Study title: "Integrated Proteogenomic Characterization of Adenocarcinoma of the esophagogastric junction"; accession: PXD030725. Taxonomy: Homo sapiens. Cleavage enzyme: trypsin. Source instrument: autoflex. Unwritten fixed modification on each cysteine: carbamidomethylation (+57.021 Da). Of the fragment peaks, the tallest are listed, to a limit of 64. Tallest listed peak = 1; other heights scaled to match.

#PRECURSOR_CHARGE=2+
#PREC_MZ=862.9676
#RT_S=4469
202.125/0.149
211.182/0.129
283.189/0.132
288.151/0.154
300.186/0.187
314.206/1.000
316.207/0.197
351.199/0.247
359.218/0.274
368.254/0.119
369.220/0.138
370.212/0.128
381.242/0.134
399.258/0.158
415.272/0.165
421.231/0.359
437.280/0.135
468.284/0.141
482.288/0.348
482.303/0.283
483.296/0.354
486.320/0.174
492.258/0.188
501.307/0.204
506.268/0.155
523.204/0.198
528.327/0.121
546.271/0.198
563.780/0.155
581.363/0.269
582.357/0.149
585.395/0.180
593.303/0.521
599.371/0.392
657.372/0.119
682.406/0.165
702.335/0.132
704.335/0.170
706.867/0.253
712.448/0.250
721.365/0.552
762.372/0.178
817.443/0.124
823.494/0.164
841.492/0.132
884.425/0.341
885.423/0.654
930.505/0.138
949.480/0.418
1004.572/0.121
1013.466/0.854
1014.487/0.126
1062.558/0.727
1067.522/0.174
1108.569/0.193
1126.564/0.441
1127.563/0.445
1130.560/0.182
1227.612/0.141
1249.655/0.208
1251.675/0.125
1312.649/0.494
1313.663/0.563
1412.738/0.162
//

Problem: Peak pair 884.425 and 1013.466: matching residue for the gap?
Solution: A gap of 129.041 fits glutamate (E), residue mass 129.043.

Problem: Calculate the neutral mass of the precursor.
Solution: The value is 1723.921 Da, the product of (m/z − 1.00728) and 2.

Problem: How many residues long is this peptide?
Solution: Length: 15 residues.

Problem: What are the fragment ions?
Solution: 492.258 -> y4; 593.303 -> y5 +T; 721.365 -> y6 +Q; 884.425 -> y7 +Y; 1013.466 -> y8 +E; 1126.564 -> y9 +L; 563.780 -> y9(2+); 1312.649 -> y11 +SV; 314.206 -> b3 +SLL; 599.371 -> b6 +VSV; 712.448 -> b7 +L; 841.492 -> b8 +E; 1004.572 -> b9 +Y; 704.335 -> y6-NH3; 1062.558 -> y9-CH4SO; 482.303 -> b5-H2O; 581.363 -> b6-H2O; 823.494 -> b8-H2O; 399.258 -> internal-LVSV; 1127.563 -> y9 iso1; 1313.663 -> y11 iso1

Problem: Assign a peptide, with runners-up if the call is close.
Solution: SLLVSVLEYQTAVM[Oxidation]R
Reliability: 0.99

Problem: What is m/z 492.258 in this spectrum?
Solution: Assignment for m/z 492.258: y4, i.e. the last 4 residues (AVMR), charge 1+.

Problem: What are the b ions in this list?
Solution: b3, b6, b7, b8 and b9.

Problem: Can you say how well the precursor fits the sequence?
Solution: Referenced to the computed m/z of 862.9662, the error is +1.6 ppm.

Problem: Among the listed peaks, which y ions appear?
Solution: y4, y5, y6, y7, y8, y9 and y11.